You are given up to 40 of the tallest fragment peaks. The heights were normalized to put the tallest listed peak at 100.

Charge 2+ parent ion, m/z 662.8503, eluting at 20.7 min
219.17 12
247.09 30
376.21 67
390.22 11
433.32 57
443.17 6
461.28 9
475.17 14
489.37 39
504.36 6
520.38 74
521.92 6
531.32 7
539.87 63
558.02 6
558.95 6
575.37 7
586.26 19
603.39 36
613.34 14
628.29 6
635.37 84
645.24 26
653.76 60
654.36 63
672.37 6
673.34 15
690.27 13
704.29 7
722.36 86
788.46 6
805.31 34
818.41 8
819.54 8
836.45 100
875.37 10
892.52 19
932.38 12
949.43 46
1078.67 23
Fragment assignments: y_2 433.32, y_3 520.38, y_4 635.37, y_5 722.36, y_6 836.45, y_7(2+) 475.17, y_8 1078.67, y_8(2+) 539.87, y_9(2+) 613.34, b_2 247.09, b_4 489.37, b_5 603.39, b_6 690.27, b_7 805.31, b_8 892.52, y_5-H2O 704.29, y_6-H2O 818.41, y_6-NH3 819.54, b_5-NH3 586.26, b_6-H2O 672.37, b_6-NH3 673.34, b_7-NH3 788.46, b_8-NH3 875.37, b_9-NH3 932.38, a_2 219.17, a_4 461.28, a_5 575.37, b_3 or y_1 376.21, y_7 or b_9 949.43, precursor-H2O(2+) 653.76
ID: VFELNSDSGK(+229.16) - near certain, 99%
Mods: a TMT 6/10/11-plex tag on K10
Calculated monoisotopic mass: 1323.6873 Da
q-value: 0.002
Measured neutral mass: 1323.686 Da
Order not fixed by the main ion series: G9-K10

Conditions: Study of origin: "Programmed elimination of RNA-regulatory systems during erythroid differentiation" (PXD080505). Species in the dataset: Homo sapiens and Mus musculus. Sample conditions: material: sorted blood reticulocytes; method: TMT multiplexed, SPS-MS3 with FAIMS; fraction: BPRP fraction 11. Cleavage enzyme: trypsin. Which fragmentation method? CID. Fragment masses are of low resolution, good to about 0.5 m/z.